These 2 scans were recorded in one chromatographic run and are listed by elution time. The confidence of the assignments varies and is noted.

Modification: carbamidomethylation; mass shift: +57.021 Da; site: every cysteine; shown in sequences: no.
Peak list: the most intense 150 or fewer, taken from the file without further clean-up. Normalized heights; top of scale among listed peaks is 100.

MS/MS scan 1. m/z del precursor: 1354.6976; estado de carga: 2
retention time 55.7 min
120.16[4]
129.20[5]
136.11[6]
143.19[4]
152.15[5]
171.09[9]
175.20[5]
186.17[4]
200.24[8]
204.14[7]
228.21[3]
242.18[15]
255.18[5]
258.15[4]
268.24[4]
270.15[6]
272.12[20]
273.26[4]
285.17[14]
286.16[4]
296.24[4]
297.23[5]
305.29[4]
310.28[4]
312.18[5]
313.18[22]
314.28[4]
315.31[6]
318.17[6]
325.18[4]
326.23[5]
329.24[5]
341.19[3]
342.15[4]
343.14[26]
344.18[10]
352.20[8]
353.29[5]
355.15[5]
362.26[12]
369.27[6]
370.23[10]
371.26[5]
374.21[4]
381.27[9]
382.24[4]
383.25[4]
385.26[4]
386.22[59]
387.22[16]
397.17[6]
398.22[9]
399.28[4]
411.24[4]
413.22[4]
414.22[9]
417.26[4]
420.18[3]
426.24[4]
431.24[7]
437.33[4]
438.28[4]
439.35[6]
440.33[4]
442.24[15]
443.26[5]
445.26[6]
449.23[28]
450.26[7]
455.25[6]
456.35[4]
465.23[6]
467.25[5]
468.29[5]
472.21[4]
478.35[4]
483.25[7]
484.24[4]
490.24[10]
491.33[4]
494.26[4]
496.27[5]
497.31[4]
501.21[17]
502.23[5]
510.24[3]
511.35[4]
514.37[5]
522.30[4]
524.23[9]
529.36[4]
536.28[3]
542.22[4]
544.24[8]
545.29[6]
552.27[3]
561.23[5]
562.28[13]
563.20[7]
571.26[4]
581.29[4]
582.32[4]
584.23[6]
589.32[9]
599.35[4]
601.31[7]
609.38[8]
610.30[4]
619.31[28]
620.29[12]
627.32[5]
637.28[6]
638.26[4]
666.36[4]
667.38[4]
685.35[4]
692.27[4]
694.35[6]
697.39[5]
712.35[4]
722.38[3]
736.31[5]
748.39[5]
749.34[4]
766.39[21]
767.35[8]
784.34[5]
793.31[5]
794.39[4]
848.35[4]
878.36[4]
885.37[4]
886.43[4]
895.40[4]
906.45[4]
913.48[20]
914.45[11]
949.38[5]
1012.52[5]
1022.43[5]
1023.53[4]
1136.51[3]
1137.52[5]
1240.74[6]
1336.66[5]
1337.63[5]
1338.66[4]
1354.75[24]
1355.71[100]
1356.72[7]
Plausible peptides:
#1 IGAAIGSGIGGLGLIEENHTSLM(ox)N(deam)GGPR (good)
Theoretical neutral mass: 2707.3599 Da
Protein: 3-oxoacyl-[acyl-carrier-protein] synthase 2 (fabF, P0AAI7)
Observed mass: 2707.381 Da
Explained peaks:
a2	143.19
b2	171.09
y1	175.20
b3	242.18
y2-NH3	255.18
y2	272.12
a4	285.17
y3-NH3	312.18
b4	313.18
y3	329.24
y4	386.22
y4 isotope	387.22
a5	398.22
b5	426.24
a6	455.25
b6-H2O	465.23
b6	483.25
y5	501.21
y5 isotope	502.23
b7-H2O	552.27
a8	599.35
b8-H2O	609.38
b8-H2O isotope	610.30
b8	627.32
a9	712.35
b9-H2O	722.38
y8	848.35
y9	949.38
b14	1137.52

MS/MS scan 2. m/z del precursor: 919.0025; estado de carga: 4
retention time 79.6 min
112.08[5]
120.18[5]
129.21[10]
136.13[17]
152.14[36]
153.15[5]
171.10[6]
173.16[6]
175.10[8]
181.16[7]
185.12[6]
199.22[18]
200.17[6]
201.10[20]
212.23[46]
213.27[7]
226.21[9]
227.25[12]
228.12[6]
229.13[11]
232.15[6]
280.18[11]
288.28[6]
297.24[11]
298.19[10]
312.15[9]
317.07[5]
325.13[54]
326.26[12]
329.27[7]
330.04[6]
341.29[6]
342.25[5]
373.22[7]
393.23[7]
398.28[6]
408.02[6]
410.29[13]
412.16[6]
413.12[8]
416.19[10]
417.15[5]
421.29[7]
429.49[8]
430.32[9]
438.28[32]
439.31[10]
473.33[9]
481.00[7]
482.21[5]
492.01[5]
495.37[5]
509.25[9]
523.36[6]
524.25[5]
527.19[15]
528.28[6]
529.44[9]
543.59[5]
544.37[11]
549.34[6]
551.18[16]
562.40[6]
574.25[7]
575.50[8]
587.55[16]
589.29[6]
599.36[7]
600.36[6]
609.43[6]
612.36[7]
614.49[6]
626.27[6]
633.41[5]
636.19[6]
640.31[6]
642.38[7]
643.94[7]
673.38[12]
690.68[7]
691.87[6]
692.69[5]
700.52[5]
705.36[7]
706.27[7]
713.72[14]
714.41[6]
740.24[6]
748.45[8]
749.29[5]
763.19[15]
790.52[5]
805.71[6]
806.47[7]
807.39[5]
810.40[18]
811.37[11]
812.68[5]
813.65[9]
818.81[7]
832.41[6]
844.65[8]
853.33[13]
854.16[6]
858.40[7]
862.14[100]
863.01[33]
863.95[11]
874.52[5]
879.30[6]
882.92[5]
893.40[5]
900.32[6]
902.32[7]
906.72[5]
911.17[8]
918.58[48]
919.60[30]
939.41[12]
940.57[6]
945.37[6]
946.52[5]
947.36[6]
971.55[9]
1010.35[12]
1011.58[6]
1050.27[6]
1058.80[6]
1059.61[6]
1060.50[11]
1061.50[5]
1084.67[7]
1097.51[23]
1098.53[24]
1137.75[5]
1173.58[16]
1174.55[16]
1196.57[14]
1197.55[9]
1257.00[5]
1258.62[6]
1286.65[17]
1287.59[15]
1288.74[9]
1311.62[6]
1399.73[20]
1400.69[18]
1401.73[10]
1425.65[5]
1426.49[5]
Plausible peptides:
#1 DISPQAPTHILIIPNILIPTVNDVSAEHEQALGR picked at isotope +1 (tentative)
#2 DISPQAPTHILIIPN(deam)ILIPTVNDVSAEHEQALGR (speculative)
#3 DISPQAPTHILIIPNILIPTVN(deam)DVSAEHEQALGR (speculative)
Protein: Purine nucleoside phosphoramidase (hinT, P0ACE8)
Observed mass: 3671.981 Da (M+1 peak)
Explained peaks, assuming the first:
y1	175.10
a2	201.10
b2	229.13
y2	232.15
b4	413.12
y4	416.19
y5	544.37
b11++	587.55
b6	612.36
y6	673.38
y7 or b8	810.40
y15++	813.65
y16++	862.14
y8	939.41
y8 isotope	940.57
b9	947.36
y9	1010.35
b10	1060.50
b10 isotope	1061.50
y10	1097.51
b11	1173.58
y11	1196.57
y11 isotope	1197.55
b12	1286.65
b12 isotope	1287.59
y12	1311.62
b13	1399.73
b13 isotope	1400.69
y13	1425.65
y13 isotope	1426.49

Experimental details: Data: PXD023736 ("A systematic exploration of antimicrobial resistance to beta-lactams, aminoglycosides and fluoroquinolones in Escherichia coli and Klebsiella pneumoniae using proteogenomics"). Sample: Escherichia coli. Overnight Mueller-Hinton II broth cultures pelleted; lysis in deoxycholate buffer with heat and sonication, reduction, alkylation, acetone precipitation, trypsin digestion; nano-LC C18 90-min gradient, Orbitrap Fusion Lumos DDA, HCD with ion trap MS/MS. Experimental condition: material: cell pellet; medium: Mueller-Hinton II broth; time: overnight culture. Digest: trypsin. Which instrument and fragmentation? Orbitrap Fusion Lumos and HCD. Fragment masses are of low resolution, good to about 0.5 m/z.